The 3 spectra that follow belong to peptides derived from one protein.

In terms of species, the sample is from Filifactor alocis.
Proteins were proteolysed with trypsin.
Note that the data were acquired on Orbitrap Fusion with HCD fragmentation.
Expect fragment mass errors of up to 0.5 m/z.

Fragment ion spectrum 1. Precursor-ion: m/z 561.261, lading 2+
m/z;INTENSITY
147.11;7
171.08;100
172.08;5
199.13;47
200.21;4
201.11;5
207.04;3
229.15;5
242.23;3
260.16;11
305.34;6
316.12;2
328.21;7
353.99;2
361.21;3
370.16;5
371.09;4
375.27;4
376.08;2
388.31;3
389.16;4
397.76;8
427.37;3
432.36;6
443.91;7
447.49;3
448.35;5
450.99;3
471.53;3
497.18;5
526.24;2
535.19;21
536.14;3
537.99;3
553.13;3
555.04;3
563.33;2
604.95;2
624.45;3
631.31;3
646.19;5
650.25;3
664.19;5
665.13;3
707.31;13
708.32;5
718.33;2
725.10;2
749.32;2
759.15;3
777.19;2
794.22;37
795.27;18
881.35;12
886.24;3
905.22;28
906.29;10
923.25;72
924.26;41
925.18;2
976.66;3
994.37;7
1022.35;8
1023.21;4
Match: VVESGDC[Carbamidomethyl]DIK (near certain, 99%)
Annotation:
  147.11 y1
  171.08 a2
  199.13 b2
  242.23 y2-H2O
  260.16 y2
  328.21 b3
  375.27 y3
  535.19 y4
  536.14 y4 iso1
  650.25 y5
  707.31 y6
  708.32 y6 iso1
  794.22 y7
  795.27 y7 iso1
  905.22 y8-H2O
  923.25 y8
  924.26 y8 iso1
  1022.35 y9
  1023.21 y9 iso1

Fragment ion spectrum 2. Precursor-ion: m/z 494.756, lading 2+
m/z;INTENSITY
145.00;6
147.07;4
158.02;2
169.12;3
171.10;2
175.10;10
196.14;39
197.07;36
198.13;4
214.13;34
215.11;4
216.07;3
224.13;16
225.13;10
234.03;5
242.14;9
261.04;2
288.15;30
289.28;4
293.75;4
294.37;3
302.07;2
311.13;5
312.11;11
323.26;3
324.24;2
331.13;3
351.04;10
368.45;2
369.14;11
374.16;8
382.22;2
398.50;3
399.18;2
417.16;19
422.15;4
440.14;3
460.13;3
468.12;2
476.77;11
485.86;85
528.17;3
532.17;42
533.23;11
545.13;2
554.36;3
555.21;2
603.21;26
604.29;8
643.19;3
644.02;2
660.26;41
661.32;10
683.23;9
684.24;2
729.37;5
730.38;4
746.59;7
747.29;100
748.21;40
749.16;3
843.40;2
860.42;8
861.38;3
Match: QLSGADEIR (near certain, 99%)
Annotation:
  158.02 y1-NH3
  175.10 y1
  214.13 a2
  224.13 b2-H2O
  242.14 b2
  288.15 y2
  302.07 y5 2+
  311.13 b3-H2O
  312.11 b3-NH3
  369.14 b4-NH3
  374.16 y7 2+
  399.18 y3-H2O
  417.16 y3
  440.14 b5-NH3
  485.86 p-H2O 2+
  532.17 y4
  533.23 y4 iso1
  603.21 y5
  604.29 y5 iso1
  660.26 y6
  661.32 y6 iso1
  683.23 b7-H2O
  729.37 y7-H2O
  747.29 y7
  748.21 y7 iso1
  843.40 y8-NH3
  860.42 y8
  861.38 y8 iso1

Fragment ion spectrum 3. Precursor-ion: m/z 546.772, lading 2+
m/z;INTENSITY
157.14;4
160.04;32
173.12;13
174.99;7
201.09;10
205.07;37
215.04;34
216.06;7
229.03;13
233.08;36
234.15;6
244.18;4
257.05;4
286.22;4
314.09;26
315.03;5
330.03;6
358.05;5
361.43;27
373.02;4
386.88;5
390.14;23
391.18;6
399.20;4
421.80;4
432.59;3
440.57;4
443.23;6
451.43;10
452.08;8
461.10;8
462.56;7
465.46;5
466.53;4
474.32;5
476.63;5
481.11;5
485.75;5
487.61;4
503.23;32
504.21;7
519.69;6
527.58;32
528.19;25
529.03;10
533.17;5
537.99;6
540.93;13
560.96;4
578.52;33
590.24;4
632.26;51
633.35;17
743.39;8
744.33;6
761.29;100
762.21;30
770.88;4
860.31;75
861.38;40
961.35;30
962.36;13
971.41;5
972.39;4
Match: MTVEEISQR (near certain, 99%)
Annotation:
  157.14 y1-H2O
  174.99 y1
  205.07 a2
  215.04 b2-H2O
  233.08 b2
  314.09 b3-H2O
  390.14 y3
  391.18 y3 iso1
  443.23 b4-H2O
  461.10 b4
  503.23 y4
  504.21 y4 iso1
  590.24 b5
  632.26 y5
  633.35 y5 iso1
  743.39 y6-H2O
  761.29 y6
  762.21 y6 iso1
  860.31 y7
  861.38 y7 iso1
  961.35 y8
  962.36 y8 iso1

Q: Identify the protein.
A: Glutaminase (glsA, D6GSL0).

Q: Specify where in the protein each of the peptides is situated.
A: MTVEEISQR (5-13), VVESGDCDIK (56-65), QLSGADEIR (146-154).

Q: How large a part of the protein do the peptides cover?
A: 28/309 residues (9%).